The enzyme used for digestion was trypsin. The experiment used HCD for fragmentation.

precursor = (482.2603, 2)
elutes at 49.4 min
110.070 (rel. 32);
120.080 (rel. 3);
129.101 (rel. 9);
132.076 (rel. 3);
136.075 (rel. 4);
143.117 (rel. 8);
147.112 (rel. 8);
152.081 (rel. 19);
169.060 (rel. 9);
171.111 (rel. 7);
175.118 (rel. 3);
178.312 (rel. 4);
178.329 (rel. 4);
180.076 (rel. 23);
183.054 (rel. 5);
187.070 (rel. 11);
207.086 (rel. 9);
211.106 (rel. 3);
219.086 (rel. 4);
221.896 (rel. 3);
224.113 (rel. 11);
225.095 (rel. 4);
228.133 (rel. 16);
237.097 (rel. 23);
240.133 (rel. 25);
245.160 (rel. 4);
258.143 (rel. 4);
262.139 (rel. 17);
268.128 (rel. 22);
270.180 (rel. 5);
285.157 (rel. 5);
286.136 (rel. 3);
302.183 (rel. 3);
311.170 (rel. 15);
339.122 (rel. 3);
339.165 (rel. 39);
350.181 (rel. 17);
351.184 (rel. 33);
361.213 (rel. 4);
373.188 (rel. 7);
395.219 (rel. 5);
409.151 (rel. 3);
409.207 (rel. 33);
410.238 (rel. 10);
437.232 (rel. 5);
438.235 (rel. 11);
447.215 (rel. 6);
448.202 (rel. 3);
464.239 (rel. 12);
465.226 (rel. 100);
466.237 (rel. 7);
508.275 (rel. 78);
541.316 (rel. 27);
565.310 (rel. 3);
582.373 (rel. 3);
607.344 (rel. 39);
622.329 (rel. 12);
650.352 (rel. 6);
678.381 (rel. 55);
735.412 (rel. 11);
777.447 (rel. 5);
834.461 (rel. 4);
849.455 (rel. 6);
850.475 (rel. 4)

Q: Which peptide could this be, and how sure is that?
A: EGVAVVFDK
Certainty: 0.99
Next best: none

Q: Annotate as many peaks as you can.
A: 508.275 (y4), 678.381 (y6), 339.165 (b4-H2O), 607.344 (y5), 409.207 (y3), 268.128 (b3-H2O), 262.139 (y2), 228.133 (int GVA), 438.235 (b5-H2O), 187.070 (b2), 129.101 (y1-H2O), 169.060 (b2-H2O), 147.112 (y1), 270.180 (int VAV), 777.447 (y7), 258.143 (a3), 834.461 (y8), 286.136 (b3), 120.080 (imm(F))